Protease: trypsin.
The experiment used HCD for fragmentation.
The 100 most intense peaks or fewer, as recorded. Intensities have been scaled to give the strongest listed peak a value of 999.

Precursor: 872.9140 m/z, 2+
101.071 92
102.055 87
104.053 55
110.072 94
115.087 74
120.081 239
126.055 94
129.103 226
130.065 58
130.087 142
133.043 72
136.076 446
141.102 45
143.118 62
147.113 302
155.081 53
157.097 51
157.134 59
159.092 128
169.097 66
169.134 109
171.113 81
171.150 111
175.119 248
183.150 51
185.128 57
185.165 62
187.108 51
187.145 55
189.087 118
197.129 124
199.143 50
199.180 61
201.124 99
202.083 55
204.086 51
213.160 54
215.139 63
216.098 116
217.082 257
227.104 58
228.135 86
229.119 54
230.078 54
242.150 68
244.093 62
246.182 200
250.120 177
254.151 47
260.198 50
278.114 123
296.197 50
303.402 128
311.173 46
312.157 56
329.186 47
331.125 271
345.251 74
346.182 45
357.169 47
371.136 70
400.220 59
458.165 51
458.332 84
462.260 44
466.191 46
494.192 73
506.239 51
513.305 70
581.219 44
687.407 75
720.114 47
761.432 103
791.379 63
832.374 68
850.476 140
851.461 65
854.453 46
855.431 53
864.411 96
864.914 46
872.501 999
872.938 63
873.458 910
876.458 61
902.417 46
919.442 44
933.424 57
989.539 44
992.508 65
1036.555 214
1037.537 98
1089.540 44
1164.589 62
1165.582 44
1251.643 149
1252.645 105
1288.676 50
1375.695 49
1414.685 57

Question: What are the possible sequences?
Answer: SENYSQWYNDLVVK
How sure: very high

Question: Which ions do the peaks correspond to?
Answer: Imm-Q at 101.07, Imm-E at 102.06, y1-H2O at 129.10, y1-NH3 at 130.09, Imm-Y at 136.08, y1 at 147.11, Imm-W at 159.09, a2 at 189.09, b2 at 217.08, y2 at 246.18, b3 at 331.13, y3 at 345.25, y4 at 458.33, a4 at 466.19, b4 at 494.19, b5 at 581.22, y6 at 687.41, y7 at 850.48, p-NH3++ at 864.41, p-NH3++ iso1 at 864.91, y8 at 1036.56, y9 at 1164.59, y9 iso1 at 1165.58, y10 at 1251.64, y10 iso1 at 1252.65, y11 at 1414.69

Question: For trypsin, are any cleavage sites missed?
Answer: Zero.

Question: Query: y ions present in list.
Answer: y1, y2, y3, y4, y6, y7, y8, y9, y10 and y11.